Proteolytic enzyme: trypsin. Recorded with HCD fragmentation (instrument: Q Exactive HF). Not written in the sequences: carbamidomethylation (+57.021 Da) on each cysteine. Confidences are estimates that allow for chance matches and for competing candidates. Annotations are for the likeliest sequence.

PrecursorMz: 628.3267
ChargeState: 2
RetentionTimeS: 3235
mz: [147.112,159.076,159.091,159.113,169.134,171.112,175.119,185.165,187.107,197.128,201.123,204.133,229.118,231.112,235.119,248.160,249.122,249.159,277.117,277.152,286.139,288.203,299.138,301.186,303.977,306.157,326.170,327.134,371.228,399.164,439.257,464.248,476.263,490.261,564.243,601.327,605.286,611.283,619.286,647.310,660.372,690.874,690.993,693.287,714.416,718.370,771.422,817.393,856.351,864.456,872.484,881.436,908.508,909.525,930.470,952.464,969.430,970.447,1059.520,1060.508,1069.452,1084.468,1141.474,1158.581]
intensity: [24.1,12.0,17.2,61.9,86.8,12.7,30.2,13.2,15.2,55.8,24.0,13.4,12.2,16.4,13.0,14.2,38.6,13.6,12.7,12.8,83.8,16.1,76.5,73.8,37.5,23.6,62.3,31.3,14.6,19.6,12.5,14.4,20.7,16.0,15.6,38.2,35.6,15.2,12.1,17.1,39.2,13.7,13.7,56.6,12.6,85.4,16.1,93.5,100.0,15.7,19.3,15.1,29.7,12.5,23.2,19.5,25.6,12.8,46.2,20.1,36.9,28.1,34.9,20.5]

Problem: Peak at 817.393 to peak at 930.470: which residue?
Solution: Gap of 113.077 observed, consistent with residue mass 113.084 for leucine or isoleucine (L/I).

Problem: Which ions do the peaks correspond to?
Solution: 147.112 = y1; 169.134 = a2; 197.128 = b2; 326.170 = b3; 371.228 = y3-H2O; 439.257 = b4; 817.393 = y7; 930.470 = y8; 1059.520 = y9; 1158.581 = y10

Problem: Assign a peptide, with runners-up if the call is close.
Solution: PVELPEDSLEK
Match probability: 99%
Close rivals: none

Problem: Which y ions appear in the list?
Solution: y1, y7, y8, y9 and y10.